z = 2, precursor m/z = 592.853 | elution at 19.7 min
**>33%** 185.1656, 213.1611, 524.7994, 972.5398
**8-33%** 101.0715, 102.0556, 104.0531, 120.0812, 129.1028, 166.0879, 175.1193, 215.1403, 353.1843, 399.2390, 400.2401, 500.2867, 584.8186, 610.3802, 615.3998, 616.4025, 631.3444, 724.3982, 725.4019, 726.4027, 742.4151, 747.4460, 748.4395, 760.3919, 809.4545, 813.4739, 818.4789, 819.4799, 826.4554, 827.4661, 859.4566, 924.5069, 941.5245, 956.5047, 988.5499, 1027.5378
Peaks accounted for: y5 at 631.3444 | y6 at 760.3919 | y7 at 859.4566 | y8 at 972.5398 | b2 at 213.1611 | y1-H2O at 129.1028 | a2 at 185.1656 | immonium Q at 101.0715 | immonium E at 102.0556
Possible identities:
1. VILVENEQLK [90%]
Mods: none
Elemental formula: C53H93N13O17
Theoretical neutral mass: 1183.6812 Da
Matched intensity: 34%
Backbone bonds with an ion: 4 of 9
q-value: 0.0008
Protein: Electron transfer flavoprotein subunit alpha (DEACI_0460, A0A8S0WVS4)
Position in protein: 62-71
Neutral mass: 1183.691 Da
Order taken from the database: V1-I2, N6-K10

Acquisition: Sample source (organism): Acididesulfobacillus acetoxydans. Recorded for this sample: strain: DSM 29876; material: cells; medium: anoxic basal medium with glycerol and yeast extract; time: mid-exponential phase; treatment: nitrate as electron acceptor (20 mM nitrate). Proteins were digested with trypsin. Mass spectrometer Orbitrap Exploris 480, fragmentation HCD.